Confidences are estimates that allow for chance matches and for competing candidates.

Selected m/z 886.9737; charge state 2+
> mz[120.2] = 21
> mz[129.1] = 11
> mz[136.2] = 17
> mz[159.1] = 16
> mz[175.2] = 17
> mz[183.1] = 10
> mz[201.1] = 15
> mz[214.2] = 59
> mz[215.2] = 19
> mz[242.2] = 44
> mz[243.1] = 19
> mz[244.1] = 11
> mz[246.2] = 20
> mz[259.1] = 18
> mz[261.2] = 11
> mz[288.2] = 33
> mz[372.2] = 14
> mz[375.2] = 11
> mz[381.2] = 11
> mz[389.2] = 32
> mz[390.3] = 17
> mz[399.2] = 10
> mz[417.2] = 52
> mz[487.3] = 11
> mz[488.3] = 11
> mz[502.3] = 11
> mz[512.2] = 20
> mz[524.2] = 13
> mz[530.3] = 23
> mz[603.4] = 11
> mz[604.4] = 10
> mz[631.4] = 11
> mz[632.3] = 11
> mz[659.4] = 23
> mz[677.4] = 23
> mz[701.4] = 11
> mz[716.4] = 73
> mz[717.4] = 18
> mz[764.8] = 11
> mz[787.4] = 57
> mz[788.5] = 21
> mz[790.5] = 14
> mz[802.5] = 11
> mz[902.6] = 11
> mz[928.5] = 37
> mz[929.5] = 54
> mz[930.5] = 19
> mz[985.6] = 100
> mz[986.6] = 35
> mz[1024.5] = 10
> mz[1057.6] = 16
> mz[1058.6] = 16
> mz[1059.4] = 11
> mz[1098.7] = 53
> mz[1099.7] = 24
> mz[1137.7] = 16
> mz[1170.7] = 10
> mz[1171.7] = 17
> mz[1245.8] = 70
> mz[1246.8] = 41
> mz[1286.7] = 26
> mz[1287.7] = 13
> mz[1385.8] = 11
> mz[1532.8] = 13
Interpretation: (cam)-AIFVDLEPTVVDEIR
Posterior probability: 0.85
Other contenders: none
Modifications: carbamidomethylation on the N-terminus | Molecular formula: C80H129N19O26 | Calculated monoisotopic mass: 1771.9356 Da | Precursor mass error: -1.6 ppm | Intensity explained: 32% | Protein: Tubulin alpha chain (A0A913XKU9) | Location: 65-79 | Order not fixed by the main ion series: P8-V10, V11-D12
Assigned peaks:
120.2  Imm-F
129.1  b1
175.2  y1
214.2  a2
242.2  b2
288.2  y2
372.2  b3-NH3
389.2  b3
399.2  y3-H2O
417.2  y3
488.3  b4
603.4  b5
631.4  y5
716.4  b6
717.4  b6 13C
928.5  y8
1057.6  y9
1170.7  y10

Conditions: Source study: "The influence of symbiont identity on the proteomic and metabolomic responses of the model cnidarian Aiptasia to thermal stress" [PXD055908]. Sample from Exaiptasia diaphana. The sample: material: host tissue fraction (symbionts removed). Protease for the digest: trypsin. Fragmentation was carried out by HCD, with Orbitrap Fusion Lumos as the instrument. Low-resolution MS/MS; allow 0.5 m/z on fragment masses.